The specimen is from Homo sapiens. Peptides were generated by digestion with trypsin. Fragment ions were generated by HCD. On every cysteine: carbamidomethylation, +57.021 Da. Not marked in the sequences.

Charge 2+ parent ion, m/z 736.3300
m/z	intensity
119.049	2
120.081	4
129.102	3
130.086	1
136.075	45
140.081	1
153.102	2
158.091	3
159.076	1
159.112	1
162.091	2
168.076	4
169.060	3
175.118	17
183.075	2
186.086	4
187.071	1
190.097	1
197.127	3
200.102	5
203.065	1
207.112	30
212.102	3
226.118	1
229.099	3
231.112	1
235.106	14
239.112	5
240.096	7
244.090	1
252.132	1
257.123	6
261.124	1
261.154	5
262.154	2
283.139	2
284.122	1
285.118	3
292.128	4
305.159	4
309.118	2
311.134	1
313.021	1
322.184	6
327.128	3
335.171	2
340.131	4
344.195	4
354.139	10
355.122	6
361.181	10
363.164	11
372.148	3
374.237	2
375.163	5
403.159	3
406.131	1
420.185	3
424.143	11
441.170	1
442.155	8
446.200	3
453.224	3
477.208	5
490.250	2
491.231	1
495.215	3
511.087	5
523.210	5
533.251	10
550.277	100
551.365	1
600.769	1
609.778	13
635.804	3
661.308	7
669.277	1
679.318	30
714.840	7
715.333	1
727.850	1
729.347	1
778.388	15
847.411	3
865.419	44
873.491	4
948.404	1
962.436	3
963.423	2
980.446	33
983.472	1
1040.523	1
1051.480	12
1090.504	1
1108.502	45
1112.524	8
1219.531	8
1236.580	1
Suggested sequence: YAQGADSVEPMFR selected as M+1
Assignment confidence: 0.90
PTMs: none; Molecular formula: C64H95N17O21S; Explained intensity: 73%; Precursor neutral mass: 1470.645 Da (M+1 peak)
Matched peaks: y1 = 175.118, y2 = 322.184, y3 = 453.224, y4 = 550.277, y5 = 679.318, y6 = 778.388, y7 = 865.419, y8 = 980.446, y9 = 1051.480, y10 = 1108.502, b2 = 235.106, b3 = 363.164, b4 = 420.185, y1-NH3 = 158.091, y2-NH3 = 305.159, y4-NH3 = 533.251, y5-H2O = 661.308, y7-H2O = 847.411, y8-H2O = 962.436, y8-NH3 = 963.423, y11-NH3 = 1219.531, y11-H2O²⁺ = 609.778, b4-NH3 = 403.159, a2 = 207.112, a3 = 335.171, internal AD-CO = 159.076, internal QG = 186.086, internal AD = 187.071, internal AQ = 200.102, internal DS = 203.065, internal PM = 229.099, internal GAD = 244.090, internal AQG = 257.123, internal QGAD = 372.148, Imm-F = 120.081, Imm-Y = 136.075